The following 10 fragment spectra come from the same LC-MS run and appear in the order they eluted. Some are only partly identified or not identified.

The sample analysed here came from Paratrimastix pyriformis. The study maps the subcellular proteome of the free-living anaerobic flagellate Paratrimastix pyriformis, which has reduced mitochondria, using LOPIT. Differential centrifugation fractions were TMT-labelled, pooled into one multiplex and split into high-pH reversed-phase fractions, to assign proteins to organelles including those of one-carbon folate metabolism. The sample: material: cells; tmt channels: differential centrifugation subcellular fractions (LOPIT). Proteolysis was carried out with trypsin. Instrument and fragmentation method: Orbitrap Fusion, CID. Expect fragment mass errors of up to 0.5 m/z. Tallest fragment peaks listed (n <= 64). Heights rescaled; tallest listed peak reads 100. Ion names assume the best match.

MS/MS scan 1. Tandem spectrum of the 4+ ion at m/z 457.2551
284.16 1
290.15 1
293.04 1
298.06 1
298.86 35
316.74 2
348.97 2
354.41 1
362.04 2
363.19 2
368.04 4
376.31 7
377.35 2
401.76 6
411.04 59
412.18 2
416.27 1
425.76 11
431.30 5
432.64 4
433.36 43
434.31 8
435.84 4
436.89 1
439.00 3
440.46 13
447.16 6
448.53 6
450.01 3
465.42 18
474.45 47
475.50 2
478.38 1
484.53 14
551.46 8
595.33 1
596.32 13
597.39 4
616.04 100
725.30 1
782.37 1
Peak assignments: nothing assigned
Peptide candidates: unknown

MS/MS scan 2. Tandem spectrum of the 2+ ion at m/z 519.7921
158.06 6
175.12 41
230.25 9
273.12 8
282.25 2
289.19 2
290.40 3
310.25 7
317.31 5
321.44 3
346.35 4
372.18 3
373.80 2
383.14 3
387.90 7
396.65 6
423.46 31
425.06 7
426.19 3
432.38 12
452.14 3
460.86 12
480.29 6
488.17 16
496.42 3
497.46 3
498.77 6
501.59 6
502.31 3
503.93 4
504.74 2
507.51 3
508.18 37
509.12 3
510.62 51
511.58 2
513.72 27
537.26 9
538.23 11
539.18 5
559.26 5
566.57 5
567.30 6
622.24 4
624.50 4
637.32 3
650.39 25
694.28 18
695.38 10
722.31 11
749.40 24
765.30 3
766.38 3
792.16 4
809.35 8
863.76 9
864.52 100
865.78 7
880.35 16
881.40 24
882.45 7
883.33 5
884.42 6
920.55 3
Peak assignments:
175.12,y1 +R
502.31,y4 +LVD
559.26,y5 +G
722.31,y6 +Y
317.31,b1 +[+229.1629]-S
480.29,b2 +Y
537.26,b3 +G
650.39,b4 +L
749.40,b5 +V
864.52,b6 +D
158.06,y1-NH3
273.12,y2-NH3
372.18,y3-NH3
289.19,a1
510.62,precursor-H2O^2+
Peptide candidates: {"[+229.1629]-SYGLVDR": "90%"}

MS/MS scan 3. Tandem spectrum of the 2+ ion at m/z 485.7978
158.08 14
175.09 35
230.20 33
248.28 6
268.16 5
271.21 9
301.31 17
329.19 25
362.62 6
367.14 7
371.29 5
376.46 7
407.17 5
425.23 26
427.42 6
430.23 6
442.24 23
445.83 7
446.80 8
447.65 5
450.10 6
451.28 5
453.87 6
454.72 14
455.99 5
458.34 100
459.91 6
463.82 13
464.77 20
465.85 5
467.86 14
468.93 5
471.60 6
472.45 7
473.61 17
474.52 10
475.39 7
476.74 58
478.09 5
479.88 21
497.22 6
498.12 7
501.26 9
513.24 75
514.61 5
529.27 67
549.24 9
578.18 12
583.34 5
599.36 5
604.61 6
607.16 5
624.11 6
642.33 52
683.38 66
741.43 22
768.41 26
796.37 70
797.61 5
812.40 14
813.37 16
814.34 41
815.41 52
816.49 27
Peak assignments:
175.09,y1 +R
442.24,y4 +PGL
513.24,y5 +A
642.33,y6 +E
329.19,b1 +[+229.1629]-V
458.34,b2 +E
529.27,b3 +A
683.38,b5 +PG
796.37,b6 +L
158.08,y1-NH3
271.21,y2-NH3
425.23,y4-NH3
301.31,a1
430.23,a2
501.26,a3
768.41,a6
476.74,precursor-H2O^2+
Peptide candidates: {"[+229.1629]-VEAPGLR": "75%"}

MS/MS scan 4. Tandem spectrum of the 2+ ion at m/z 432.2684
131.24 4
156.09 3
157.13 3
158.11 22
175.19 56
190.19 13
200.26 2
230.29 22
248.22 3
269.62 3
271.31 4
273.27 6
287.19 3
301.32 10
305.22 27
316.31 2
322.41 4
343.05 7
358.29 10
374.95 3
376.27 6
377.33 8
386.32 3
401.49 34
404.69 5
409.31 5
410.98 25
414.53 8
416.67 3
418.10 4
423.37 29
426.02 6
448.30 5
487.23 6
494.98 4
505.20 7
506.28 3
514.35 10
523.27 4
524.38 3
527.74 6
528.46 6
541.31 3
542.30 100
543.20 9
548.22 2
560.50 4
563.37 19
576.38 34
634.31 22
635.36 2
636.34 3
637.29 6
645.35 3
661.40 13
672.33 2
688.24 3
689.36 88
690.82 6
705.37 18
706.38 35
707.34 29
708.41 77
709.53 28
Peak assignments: nothing assigned
Peptide candidates: unknown

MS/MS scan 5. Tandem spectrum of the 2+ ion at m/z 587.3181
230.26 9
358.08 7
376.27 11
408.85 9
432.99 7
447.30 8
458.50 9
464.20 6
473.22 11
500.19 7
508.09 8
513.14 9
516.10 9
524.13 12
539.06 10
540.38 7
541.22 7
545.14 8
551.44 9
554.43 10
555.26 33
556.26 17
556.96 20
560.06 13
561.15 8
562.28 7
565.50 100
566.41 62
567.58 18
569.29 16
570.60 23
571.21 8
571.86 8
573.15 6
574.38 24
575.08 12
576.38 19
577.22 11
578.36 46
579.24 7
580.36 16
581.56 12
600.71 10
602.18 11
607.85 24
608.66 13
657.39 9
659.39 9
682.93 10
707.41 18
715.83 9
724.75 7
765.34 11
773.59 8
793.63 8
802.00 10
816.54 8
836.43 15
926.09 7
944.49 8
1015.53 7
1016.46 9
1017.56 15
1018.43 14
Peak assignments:
816.54,y6
358.08,b1 +[+229.1629]-Q
602.18,b3 +ML
765.34,b4 +Y
836.43,b5 +A
555.26,y4-NH3
574.38,a3
578.36,precursor-H2O^2+
Peptide candidates: {"[+229.1629]-QMLYAYR": "30%"}

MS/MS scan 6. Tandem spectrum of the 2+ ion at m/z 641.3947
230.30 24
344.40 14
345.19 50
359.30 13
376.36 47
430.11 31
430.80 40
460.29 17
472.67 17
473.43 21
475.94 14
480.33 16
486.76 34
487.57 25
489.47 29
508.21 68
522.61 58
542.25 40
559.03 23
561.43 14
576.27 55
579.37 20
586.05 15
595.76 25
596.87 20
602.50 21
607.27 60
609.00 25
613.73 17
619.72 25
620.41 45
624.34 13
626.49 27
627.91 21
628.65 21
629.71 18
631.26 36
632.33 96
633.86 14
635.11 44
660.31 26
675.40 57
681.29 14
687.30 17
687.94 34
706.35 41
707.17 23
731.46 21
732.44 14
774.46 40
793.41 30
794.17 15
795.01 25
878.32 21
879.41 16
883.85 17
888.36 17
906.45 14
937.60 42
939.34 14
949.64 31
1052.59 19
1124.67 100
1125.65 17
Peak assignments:
376.36,y1 +K[+229.1629]
489.47,y2 +L
675.40,y4 +SV
774.46,y5 +V
937.60,y6 +Y
345.19,b1 +[+229.1629]-D
508.21,b2 +Y
607.27,b3 +V
793.41,b5 +SV
906.45,b6 +L
480.33,a2
579.37,a3
632.33,precursor-H2O^2+
Peptide candidates: {"[+229.1629]-DYVSVLK[+229.1629]": "40%", "[+229.1629]-DYVVSLK[+229.1629]": "15%"}
The peaks leave doubt about the order of one residue pair.

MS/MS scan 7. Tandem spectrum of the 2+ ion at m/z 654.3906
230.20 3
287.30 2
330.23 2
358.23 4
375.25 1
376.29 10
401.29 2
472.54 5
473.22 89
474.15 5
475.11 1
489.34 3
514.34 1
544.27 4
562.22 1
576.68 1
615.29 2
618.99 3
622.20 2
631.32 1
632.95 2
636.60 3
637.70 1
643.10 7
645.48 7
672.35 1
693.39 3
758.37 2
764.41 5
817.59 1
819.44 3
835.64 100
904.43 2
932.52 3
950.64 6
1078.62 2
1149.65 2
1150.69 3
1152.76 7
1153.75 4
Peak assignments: nothing assigned
Peptide candidates: no confident match

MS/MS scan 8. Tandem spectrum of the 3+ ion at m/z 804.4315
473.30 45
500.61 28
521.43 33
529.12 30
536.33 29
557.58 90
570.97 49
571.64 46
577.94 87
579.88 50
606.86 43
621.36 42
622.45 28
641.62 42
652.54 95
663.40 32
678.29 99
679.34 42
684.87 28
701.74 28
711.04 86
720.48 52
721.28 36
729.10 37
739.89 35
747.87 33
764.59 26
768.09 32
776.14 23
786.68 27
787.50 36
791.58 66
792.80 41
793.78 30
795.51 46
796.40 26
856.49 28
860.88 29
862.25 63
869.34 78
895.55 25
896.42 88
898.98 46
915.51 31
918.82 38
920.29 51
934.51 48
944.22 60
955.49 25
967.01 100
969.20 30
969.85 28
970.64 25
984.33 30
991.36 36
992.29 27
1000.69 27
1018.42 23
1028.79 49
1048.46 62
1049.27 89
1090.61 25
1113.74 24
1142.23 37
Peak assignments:
621.36,y5
678.29,y6 +G
934.51,y9 +GAQ
991.36,y10 +G
1090.61,y11 +V
791.58,y16^2+
1000.69,b8
711.04,b12^2+
739.89,b13^2+ +G
768.09,b14^2+ +G
679.34,y6 iso1
992.29,y10 iso1
Peptide candidates: {"[+229.1629]-EGTVITAVASYVGGAQGPSVYR": "90%"}

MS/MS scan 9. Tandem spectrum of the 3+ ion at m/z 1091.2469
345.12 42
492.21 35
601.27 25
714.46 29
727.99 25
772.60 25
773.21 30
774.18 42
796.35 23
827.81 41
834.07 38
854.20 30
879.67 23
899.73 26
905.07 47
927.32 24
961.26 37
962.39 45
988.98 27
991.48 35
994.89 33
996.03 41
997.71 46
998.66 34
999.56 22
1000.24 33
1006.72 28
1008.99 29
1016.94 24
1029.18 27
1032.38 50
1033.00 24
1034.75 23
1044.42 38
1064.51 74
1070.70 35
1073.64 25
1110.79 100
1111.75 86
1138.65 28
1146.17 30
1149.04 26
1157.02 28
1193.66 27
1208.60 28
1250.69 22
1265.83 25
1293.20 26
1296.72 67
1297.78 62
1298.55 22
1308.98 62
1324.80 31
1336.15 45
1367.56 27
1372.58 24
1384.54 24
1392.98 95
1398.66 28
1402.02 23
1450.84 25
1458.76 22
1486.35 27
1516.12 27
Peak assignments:
773.21,y7
961.26,y9 +GM
1032.38,y10 +A
988.98,y19^2+
1392.98,y27^2+
601.27,b4
714.46,b5 +L
997.71,b8 +IAV
1110.79,b9 +I
1296.72,b11 +GE
1064.51,b19^2+
1336.15,y26^2+ or b25^2+
998.66,b8 iso1
1111.75,b9 iso1
1297.78,b11 iso1
Peptide candidates: {"[+229.1629]-SGNLLIAVIGEPDTVTGM[+15.9949]LLAGMGNLDAQR": "90%"}

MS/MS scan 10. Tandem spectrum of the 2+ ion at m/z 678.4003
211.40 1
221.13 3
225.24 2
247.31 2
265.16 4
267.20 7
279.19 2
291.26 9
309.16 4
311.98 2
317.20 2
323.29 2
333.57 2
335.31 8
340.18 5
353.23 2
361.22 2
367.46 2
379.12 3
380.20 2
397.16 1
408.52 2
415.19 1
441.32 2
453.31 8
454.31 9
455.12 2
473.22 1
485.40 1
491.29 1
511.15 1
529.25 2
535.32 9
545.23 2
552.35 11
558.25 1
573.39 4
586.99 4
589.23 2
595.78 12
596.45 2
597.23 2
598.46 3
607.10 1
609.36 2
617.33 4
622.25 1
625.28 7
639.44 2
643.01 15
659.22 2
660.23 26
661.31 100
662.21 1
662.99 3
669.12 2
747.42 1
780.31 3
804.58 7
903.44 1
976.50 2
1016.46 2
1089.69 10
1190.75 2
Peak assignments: nothing assigned
Peptide candidates: not identified